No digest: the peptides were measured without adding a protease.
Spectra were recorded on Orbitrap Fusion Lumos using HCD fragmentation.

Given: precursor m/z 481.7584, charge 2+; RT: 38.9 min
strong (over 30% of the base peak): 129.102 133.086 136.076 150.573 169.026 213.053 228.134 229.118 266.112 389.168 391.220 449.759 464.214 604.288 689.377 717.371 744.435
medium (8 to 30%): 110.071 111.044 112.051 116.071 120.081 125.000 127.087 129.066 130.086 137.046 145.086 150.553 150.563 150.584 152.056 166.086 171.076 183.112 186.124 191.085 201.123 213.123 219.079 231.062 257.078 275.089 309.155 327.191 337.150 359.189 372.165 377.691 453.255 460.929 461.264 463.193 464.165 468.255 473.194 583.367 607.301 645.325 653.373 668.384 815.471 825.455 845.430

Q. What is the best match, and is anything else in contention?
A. M[Oxidation]ATRAGLQV
Confidence: confident, 99%

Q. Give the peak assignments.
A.
b7: 717.371
p-CH4SO^2+: 449.759
y7: 744.435
a7: 689.377
b6: 604.288
y2-H2O: 228.134
y2-NH3: 229.118
b8: 845.430
b2: 219.079
a2: 191.085
b7-CH4SO: 653.373
b7^2+: 359.189
y8: 815.471

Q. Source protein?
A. Rho-related GTP-binding protein RhoC (RHOC, P08134), residues 173 to 181.

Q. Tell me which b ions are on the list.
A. b2, b6, b7 and b8.

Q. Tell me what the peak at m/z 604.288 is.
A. The signal at m/z 604.288 corresponds to b6, namely the first 6 residues (MATRAG), charge 1+.